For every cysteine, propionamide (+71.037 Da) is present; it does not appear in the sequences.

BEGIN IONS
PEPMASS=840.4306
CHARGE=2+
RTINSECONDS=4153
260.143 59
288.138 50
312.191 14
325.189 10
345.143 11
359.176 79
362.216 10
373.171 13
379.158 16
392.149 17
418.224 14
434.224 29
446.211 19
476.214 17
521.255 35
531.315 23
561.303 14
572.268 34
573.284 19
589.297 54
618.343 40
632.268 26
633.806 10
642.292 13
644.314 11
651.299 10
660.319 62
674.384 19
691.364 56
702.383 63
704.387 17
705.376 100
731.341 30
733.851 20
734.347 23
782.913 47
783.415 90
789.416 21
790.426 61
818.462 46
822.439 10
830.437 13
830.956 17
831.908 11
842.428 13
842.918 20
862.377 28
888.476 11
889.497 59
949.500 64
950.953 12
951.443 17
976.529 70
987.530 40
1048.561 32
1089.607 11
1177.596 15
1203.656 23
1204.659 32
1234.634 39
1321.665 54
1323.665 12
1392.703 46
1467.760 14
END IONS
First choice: CLASGEVMISSLGDVK
P(correct): 0.99
Could also be: none found
Mods: only the fixed ones
Formula: C70H122N18O25S2
Monoisotopic mass: 1678.8270 Da
Intensity explained: 41%
Backbone bonds with an ion: 11 of 15
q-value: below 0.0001
Organism: Homo sapiens
Neutral mass: 1678.847 Da
Specificity: one end was not made by the enzyme
Order taken from the database: C1-L2, G13-K16
Peak annotations: 260.143 [a2], 288.138 [b2], 345.143 [ASGE internal], 359.176 [b3], 373.171 [SGEV internal], 418.224 [y4], 446.211 [b4], 531.315 [y5], 618.343 [y6], 632.268 [b6], 705.376 [y7], 731.341 [b7], 818.462 [y8], 831.908 [precursor-17(2+)], 862.377 [b8], 949.500 [y9], 1048.561 [y10], 1177.596 [y11], 1234.634 [y12], 1321.665 [y13], 1392.703 [y14]

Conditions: Taxon: Homo sapiens. The protein sample was treated with trypsin for digestion. The data come from timsTOF Pro.